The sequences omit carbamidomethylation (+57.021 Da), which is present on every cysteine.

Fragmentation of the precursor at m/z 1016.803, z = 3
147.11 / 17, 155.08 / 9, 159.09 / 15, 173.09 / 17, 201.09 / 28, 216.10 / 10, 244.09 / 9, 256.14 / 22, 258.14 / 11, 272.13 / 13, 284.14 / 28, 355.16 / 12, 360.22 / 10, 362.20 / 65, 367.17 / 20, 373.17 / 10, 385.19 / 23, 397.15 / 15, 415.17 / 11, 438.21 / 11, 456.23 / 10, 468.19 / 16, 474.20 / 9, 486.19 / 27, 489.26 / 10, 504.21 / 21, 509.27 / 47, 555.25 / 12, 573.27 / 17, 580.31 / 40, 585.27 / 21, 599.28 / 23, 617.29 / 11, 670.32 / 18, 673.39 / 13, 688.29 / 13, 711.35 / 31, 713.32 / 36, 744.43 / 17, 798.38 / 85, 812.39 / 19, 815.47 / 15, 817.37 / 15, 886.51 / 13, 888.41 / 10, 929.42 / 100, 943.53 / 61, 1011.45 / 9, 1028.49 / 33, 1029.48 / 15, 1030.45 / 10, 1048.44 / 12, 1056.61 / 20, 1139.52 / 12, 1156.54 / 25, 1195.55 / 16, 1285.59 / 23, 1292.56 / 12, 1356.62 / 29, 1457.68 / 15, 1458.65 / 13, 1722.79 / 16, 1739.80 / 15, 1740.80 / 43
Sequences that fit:
- EAMTAIAEACM[+15.9949]LPWTAEQVMSMAFSQK | 90%
PTMs: oxidation on M11 | Molecular formula: C130H206N32O42S5 | Share of listed intensity explained: 70% | Backbone bonds with an ion: 19 of 26 | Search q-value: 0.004 | Precursor neutral mass: 3047.387 Da
Marked peaks: 147.11 -> y1, 362.20 -> y3, 509.27 -> y4, 580.31 -> y5, 711.35 -> y6, 798.38 -> y7, 929.42 -> y8, 1028.49 -> y9, 1156.54 -> y10, 1285.59 -> y11, 1356.62 -> y12, 1457.68 -> y13, 1740.80 -> y15, 201.09 -> b2, 504.21 -> b5, 617.29 -> b6, 817.37 -> b8, 888.41 -> b9, 1048.44 -> b10, 258.14 -> y2-NH3, 1011.45 -> y9-NH3, 1139.52 -> y10-NH3, 1722.79 -> y15-H2O, 415.17 -> b4-H2O, 486.19 -> b5-H2O, 599.28 -> b6-H2O, 670.32 -> b7-H2O, 173.09 -> a2, 216.10 -> SQ internal, 256.14 -> PW-CO internal, 284.14 -> PW internal, 367.17 -> PWT-H2O internal, 385.19 -> PWT internal, 585.27 -> PWTAE internal, 713.32 -> PWTAEQ internal, 159.09 -> immonium W

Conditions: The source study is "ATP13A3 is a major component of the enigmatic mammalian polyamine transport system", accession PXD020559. Organism(s): Cricetulus griseus. Sample conditions: strain: CHO cells; material: cells; extract: membrane fraction. Digestion protease: trypsin. Instrument of acquisition: Q Exactive HF. The software merged each recognised isotope cluster into one peak at charge 1.